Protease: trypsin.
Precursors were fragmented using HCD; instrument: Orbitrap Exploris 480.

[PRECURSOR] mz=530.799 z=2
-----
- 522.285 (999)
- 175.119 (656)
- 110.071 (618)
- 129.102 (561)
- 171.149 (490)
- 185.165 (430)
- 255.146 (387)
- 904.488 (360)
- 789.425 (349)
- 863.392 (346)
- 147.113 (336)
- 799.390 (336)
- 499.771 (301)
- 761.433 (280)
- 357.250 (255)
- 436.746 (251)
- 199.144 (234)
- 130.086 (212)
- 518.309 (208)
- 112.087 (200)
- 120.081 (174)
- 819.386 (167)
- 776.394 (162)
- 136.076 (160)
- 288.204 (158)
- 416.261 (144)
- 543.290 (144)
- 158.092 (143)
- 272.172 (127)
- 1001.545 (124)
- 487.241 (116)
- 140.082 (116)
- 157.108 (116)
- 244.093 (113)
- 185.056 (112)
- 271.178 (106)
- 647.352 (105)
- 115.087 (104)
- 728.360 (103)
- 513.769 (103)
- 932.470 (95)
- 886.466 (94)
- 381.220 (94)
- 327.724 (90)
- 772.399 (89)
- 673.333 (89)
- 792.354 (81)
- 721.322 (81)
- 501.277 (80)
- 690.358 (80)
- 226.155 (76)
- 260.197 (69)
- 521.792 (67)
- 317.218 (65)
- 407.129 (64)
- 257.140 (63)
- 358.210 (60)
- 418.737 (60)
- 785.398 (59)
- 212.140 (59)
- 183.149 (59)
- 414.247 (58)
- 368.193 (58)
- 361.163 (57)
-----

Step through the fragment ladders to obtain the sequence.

The uncharged mass of the precursor at m/z 530.799 (2+) is 1059.583 Da.

y series, read from the C-terminus, beginning at water plus a proton (19.018):
y1 175.119: +156.101 = R
y2 272.172: +97.053 = P
y4 518.309: +246.137 = a gap that may be F + V (this step gives no order)
y5 647.352: +129.043 = E
y6 776.394: +129.042 = E
y7 904.488: +128.094 = K
What is left from the last y ion to MH+: 156.10 = R

From the N-terminus, the b series, with one proton (1.007) as its origin:
b 414.247: +413.240 = a gap (residues unknown)
b 543.290: +129.043 = E
b 690.358: +147.068 = F
b 789.425: +99.067 = V
From the last b ion to the whole peptide (MH+ - H2O): 253.16 = a gap that may be P + R (this step gives no order)

So the match is RKEEFVPR, and its mass works out to 1059.583 Da.

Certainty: very strong, 99%
Explained peaks: y1 at 175.12, y2 at 272.17, y4 at 518.31, y5 at 647.35, y6 at 776.39, y7 at 904.49, b3 at 414.25, b4 at 543.29, b5 at 690.36, b6 at 789.43, y1-H2O at 157.11, y1-NH3 at 158.09, y2-NH3 at 255.15, y4-NH3 at 501.28, b5-NH3 at 673.33, b6-NH3 at 772.40, a6 at 761.43, p-H2O++ at 521.79, p-NH3++ at 522.29, immonium R-NH3 at 112.09, immonium F at 120.08